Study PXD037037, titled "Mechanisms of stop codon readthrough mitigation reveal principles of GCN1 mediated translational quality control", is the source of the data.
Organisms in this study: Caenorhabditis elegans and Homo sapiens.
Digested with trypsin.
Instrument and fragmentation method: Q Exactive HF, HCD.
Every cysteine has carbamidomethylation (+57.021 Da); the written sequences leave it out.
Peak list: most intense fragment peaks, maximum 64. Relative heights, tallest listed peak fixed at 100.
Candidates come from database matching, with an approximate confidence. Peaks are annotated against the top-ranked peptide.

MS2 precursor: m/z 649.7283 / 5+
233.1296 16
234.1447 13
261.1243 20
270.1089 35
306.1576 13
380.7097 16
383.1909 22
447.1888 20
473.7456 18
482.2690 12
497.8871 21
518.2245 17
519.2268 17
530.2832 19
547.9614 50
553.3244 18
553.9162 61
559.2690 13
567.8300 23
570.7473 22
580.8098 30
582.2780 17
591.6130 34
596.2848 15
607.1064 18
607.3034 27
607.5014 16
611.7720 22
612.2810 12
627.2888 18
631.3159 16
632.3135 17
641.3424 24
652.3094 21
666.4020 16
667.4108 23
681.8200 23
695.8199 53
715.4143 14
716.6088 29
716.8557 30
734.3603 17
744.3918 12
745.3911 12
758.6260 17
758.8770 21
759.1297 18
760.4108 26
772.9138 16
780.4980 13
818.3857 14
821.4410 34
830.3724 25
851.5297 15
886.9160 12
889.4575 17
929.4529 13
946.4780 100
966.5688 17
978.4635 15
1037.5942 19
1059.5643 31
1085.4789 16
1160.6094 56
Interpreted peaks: y2 at 234.1447 | int(PGD) at 270.1089 | int(PAH) at 306.1576 | y6(2+) at 380.7097 | b4 at 383.1909 | y8(2+) at 473.7456 | y9(2+) at 530.2832 | y15(3+) at 547.9614 | y10(2+) at 580.8098 | y13(2+) at 744.3918 | y6 at 760.4108 | y14(2+) at 772.9138 | y15(2+) at 821.4410 | y7 at 889.4575 | y8-NH3 at 929.4529 | y8 at 946.4780 | y9 at 1059.5643 | y10 at 1160.6094
ID: N[Deamidated]VPAHCSPAFRDIHPGDLVTIGECRPLSK
P(correct): 80%
Neutral mass: 3243.605 Da